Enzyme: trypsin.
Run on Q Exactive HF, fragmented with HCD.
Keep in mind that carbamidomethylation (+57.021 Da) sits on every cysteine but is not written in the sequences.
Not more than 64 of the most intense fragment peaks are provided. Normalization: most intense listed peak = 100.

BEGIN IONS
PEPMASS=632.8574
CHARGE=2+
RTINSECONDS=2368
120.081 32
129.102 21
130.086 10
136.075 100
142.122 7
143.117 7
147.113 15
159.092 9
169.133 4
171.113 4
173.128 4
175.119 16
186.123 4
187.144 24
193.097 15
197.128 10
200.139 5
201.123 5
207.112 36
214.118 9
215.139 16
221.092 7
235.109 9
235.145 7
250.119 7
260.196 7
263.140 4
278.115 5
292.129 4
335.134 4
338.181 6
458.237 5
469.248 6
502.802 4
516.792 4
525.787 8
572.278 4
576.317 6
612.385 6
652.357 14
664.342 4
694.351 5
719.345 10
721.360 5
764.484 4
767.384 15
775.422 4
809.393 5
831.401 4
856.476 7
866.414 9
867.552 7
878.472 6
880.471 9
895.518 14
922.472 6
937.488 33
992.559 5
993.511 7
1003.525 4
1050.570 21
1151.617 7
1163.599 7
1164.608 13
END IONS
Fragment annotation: 147.113 (y1 +K) | 652.357 (y4 +WYR) | 767.384 (y5 +D) | 880.471 (y6 +L) | 937.488 (y7 +G) | 469.248 (y7++) | 1050.570 (y8 +L) | 525.787 (y8++) | 1151.617 (y9 +T) | 576.317 (y9++) | 215.139 (b2 +LT) | 129.102 (y1-H2O) | 130.086 (y1-NH3) | 197.128 (b2-H2O) | 187.144 (a2) | 143.117 (int. LG-CO) | 171.113 (int. LG) | 136.075 (Y immonium) | 159.092 (W immonium)
Best match: LTLGLDWYRK, confident, 99%
Monoisotopic mass: 1263.6976 Da | Share of listed intensity explained: 49% | Bonds covered: 7 of 9 | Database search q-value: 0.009